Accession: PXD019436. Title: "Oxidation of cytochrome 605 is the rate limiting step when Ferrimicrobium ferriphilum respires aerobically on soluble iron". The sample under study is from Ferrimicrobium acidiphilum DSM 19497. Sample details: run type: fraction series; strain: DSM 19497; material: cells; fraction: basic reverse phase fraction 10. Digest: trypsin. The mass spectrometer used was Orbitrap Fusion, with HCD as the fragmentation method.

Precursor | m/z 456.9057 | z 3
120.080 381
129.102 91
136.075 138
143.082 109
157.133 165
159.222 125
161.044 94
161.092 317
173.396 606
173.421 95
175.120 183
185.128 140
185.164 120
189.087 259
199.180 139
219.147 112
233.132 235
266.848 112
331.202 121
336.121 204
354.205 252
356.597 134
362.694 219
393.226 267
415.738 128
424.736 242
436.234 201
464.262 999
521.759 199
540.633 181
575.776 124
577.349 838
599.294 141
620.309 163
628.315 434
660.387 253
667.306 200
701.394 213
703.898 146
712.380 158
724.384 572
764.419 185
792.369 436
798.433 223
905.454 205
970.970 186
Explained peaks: {"175.120": "y1", "620.309": "y5", "792.369": "y7", "905.454": "y8", "521.759": "y9 2+", "628.315": "y12 2+", "185.128": "b2", "464.262": "b5", "577.349": "b6", "157.133": "a2", "393.226": "int AAHL"}
Shortlist:
#1 IAAAHLGDATSWR | 0.99
Modified residues: none
Formula: C60H93N19O18
Monoisotopic mass: 1367.6946 Da
Mass error: +0.5 ppm
Share of listed intensity explained: 36%
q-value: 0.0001
Taxon: Ferrimicrobium acidiphilum
Observed mass: 1367.695 Da